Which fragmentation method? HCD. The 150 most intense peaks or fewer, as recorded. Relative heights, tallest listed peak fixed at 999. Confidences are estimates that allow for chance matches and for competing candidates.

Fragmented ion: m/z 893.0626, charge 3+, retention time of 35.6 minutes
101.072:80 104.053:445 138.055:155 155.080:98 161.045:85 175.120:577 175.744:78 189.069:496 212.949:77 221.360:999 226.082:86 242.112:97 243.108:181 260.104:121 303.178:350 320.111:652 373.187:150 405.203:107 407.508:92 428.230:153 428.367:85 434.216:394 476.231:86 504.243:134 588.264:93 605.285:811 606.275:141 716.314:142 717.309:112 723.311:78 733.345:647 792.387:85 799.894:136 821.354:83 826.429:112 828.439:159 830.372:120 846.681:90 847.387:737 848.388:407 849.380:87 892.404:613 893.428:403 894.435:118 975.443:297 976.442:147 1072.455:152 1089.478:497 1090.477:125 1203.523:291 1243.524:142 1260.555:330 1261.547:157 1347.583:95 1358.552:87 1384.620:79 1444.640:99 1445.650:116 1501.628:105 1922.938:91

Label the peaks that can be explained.
101.072 imm(Q) | 104.053 imm(M) | 155.080 int(GP) | 175.120 y1 | 189.069 b2 | 242.112 int(SGP) | 243.108 int(QN) | 303.178 y2 | 320.111 b3 | 434.216 y3 | 588.264 y5-NH3 | 605.285 y5 | 716.314 y6-NH3 | 733.345 y6 | 830.372 y7-NH3 | 847.387 b8 | 848.388 b8 13C | 849.380 y24+++ | 975.443 y8 | 976.442 y8 13C | 1072.455 b10-NH3 | 1089.478 b10 | 1090.477 b10 13C | 1203.523 y10 | 1243.524 y11-NH3 | 1260.555 y11 | 1347.583 y12 | 1444.640 y13 | 1445.650 y13 13C | 1501.628 y14

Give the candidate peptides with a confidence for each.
{"MGMLASQQNQSGPSGNNQNQGNMQR": 0.99}